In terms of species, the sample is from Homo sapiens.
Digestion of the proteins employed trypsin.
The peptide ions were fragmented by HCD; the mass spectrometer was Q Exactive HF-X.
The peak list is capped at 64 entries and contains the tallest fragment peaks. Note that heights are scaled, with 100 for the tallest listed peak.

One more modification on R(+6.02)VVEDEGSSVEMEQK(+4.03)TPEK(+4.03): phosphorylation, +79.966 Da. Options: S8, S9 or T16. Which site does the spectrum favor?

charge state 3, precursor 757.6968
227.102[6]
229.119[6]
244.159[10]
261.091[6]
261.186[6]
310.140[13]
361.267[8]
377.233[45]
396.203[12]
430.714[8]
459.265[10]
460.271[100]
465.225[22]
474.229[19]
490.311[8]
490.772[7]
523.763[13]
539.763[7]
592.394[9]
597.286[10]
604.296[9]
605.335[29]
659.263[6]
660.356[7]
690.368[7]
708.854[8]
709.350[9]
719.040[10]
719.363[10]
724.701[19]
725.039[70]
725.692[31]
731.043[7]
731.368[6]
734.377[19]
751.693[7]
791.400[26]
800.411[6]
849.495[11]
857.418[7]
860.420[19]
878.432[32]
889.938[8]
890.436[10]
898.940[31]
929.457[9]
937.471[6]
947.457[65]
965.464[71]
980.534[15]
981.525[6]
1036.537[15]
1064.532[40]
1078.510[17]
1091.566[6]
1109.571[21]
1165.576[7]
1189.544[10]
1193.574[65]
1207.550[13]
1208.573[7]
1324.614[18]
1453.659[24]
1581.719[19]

A modification at T16 accounts for b9 at 965.464, b10 at 1064.532 and b11 at 1193.574, whereas one at S9 does not. ion(s): b9 at 965.464, b10 at 1064.532 and b11 at 1193.574 | fits: T16 | does not fit: S8. The modification sits at T16, so the peptide is R(+6.02)VVEDEGSSVEMEQK(+4.03)T(+79.97)PEK(+4.03).

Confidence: 0.99
Assigned peaks:
y3 +PEK(+4.03) 377.233
y5 +K(+4.03)T(+79.97) 690.368
y8 +MEQ 1078.510
y8++ 539.763
y9 +E 1207.550
b3 +R(+6.02)VV 361.267
b4 +E 490.311
b5 +D 605.335
b6 +E 734.377
b7 +G 791.400
b7++ 396.203
b8 +S 878.432
b9 +S 965.464
b10 +V 1064.532
b11 +E 1193.574
b11++ 597.286
b12 +M 1324.614
b13 +E 1453.659
b14 +Q 1581.719
b15++ +K(+4.03) 857.418
y4-H3PO4 460.271
y5-H3PO4 592.394
y6-H2O 800.411
y7-H3PO4 849.495
y7-H2O 929.457
y8-H3PO4 980.534
y8-H3PO4++ 490.772
y9-H3PO4 1109.571
y9-H2O 1189.544
b8-H2O 860.420
b8-H2O++ 430.714
b10-H2O++ 523.763
b16-H3PO4++ 898.940
a9 937.471
a10 1036.537
a11 1165.576
precursor-H3PO4+++ 725.039
precursor-H2O+++ 751.693
int. PE 227.102
int. VE 229.119
int. EM 261.091
int. QK(+4.03) 261.186